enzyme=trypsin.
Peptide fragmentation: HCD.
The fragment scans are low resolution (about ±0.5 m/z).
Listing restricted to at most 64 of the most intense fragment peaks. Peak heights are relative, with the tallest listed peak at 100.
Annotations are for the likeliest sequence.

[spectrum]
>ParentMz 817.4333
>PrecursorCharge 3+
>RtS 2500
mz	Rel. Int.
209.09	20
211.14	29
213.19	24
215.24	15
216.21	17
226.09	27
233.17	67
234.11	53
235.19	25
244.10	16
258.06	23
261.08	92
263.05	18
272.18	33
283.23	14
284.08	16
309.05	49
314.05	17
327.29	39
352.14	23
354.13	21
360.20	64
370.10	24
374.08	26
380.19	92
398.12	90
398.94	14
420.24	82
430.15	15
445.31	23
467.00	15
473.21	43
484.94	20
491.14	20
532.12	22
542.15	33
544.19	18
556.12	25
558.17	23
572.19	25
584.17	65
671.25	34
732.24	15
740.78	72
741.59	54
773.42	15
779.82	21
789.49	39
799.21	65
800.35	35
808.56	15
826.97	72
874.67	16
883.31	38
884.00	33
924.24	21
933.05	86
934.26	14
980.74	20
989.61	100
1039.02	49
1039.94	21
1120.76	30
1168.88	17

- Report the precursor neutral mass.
  2449.278 Da, the result of (m/z minus 1.00728) times 3.

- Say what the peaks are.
  430.15 y3
544.19 y4
740.78 y12 2+
826.97 y14 2+
883.31 y15 2+
933.05 y16 2+
989.61 y17 2+
1039.02 y18 2+
1120.76 y19 2+
211.14 b2
374.08 b3
473.21 b4
980.74 y17-H2O 2+
445.31 a4

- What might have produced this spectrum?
  #1 IPYVLVLGDHEEQENAVNVRR [firm, 99%]

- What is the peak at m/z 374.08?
  m/z 374.08 is assigned as b3, that is, the first 3 residues (IPY), charge 1+.

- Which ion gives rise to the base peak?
  The peak at m/z 989.61 is the ion y17 2+, which here means the last 17 residues (LVLGDHEEQENAVNVRR), charge 2+.